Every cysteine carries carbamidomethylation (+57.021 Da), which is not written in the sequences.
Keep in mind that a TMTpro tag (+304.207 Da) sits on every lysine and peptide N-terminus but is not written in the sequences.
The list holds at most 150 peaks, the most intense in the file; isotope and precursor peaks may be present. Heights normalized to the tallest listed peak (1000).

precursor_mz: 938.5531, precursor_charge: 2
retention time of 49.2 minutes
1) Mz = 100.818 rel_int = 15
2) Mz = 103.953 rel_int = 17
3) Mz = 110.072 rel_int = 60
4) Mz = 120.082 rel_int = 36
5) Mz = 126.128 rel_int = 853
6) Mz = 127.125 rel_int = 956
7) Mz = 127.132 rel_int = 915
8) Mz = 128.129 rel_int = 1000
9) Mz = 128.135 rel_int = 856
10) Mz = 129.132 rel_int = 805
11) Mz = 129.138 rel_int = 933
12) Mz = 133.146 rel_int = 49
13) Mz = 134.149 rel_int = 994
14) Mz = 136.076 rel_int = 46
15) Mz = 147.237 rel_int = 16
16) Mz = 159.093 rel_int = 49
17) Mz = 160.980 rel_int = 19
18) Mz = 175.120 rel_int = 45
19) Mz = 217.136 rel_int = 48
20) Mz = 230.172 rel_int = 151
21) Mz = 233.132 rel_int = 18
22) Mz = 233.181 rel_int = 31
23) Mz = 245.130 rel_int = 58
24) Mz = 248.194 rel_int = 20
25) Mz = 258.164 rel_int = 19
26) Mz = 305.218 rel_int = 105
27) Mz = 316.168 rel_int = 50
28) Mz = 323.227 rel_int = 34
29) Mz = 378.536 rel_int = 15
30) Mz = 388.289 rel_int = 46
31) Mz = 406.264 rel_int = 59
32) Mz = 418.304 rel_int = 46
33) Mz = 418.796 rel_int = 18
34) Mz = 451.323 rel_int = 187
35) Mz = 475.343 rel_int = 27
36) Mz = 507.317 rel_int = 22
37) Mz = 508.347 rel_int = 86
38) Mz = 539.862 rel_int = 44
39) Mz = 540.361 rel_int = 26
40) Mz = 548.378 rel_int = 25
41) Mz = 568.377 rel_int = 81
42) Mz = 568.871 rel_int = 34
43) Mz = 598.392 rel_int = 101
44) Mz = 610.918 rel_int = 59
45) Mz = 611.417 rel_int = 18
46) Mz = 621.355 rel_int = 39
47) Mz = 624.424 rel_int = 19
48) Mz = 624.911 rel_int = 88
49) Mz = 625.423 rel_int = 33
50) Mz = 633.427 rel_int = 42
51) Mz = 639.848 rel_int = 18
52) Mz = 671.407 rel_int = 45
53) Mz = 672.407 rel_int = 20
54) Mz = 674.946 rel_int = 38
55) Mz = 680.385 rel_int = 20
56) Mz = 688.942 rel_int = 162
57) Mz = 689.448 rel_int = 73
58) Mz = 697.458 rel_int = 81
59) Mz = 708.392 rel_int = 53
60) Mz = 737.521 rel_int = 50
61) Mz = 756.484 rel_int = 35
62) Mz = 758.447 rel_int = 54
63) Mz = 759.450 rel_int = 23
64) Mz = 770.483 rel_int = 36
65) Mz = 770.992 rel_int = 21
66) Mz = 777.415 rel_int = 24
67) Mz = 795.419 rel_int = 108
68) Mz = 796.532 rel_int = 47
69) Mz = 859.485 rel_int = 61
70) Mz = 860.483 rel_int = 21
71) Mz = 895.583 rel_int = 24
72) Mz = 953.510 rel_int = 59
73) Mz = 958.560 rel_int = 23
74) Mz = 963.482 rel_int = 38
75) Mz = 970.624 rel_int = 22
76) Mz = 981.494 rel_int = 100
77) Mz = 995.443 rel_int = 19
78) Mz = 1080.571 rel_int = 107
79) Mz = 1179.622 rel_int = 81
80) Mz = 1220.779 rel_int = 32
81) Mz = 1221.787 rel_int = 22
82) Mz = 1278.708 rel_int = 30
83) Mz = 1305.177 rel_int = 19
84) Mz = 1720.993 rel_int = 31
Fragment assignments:
- 120.082: Imm-F
- 126.128: reporter ion
- 127.125: reporter ion
- 127.132: reporter ion
- 128.129: reporter ion
- 128.135: reporter ion
- 129.132: reporter ion
- 129.138: reporter ion
- 133.146: reporter ion
- 134.149: reporter ion
- 159.093: Imm-W
- 305.218: intact tag
- 406.264: b1
- 451.323: y1
- 507.317: b2
- 598.392: y2
- 621.355: b3
- 697.458: y3
- 708.392: b4
- 777.415: b5-H2O
- 795.419: b5
- 796.532: y4
- 953.510: a6
- 963.482: b6-H2O
- 981.494: b6
- 1080.571: b7
- 1179.622: b8
- 1278.708: b9
Suggested sequence: TTNSSWVVVFK
Reliability: high
Molecular formula: C75[13C]14H140N16[15N]4O23
Source protein: Phosphatidylinositol-binding clathrin assembly protein (Picalm, Q7M6Y3)
Location: 67-77
Protein's organism: Mus musculus
Observed mass: 1875.092 Da

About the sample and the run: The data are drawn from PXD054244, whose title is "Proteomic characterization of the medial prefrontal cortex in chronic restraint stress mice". Biological source: Mus musculus. The sample was digested using trypsin. Acquisition was done on Orbitrap Fusion Lumos.